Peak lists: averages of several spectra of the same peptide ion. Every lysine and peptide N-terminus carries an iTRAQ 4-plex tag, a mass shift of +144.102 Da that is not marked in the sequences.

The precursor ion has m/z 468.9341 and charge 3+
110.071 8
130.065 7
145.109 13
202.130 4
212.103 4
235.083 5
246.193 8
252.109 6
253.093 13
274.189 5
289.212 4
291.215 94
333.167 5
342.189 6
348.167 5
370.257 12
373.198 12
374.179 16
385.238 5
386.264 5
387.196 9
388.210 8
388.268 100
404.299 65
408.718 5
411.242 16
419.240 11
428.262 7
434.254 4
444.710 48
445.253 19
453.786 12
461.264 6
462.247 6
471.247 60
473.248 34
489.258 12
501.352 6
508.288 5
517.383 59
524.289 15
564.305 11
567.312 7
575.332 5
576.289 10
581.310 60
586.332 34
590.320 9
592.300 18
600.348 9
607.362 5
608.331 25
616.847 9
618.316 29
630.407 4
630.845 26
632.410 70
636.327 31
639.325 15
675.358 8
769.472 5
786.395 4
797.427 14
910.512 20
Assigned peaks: 291.215 y1+ +K, 404.299 y2+ +L, 517.383 y3+ +L, 632.410 y4+ +D, 769.472 y5+ +H, 385.238 y5++, 202.130 b1+ +G, 388.210 b2+ +W, 489.258 b3+ +T, 636.327 b4+ +F, 387.196 b5++ +H, 444.710 b6++ +D, 274.189 y1-NH3+, 471.247 b3-H2O+, 618.316 b4-H2O+, 461.264 a3+, 608.331 a4+, 253.093 internal HD, 110.071 immonium H, 145.109 tag ion
What it could be:
1. GWTFHDLLK	secure
Molecular formula: C62[13C]6H101N15[15N]2O15 | Calculated mass: 1403.7805 Da | Matched intensity: 48%

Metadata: The sample analysed here came from Plasmodium falciparum. Fragmented using HCD.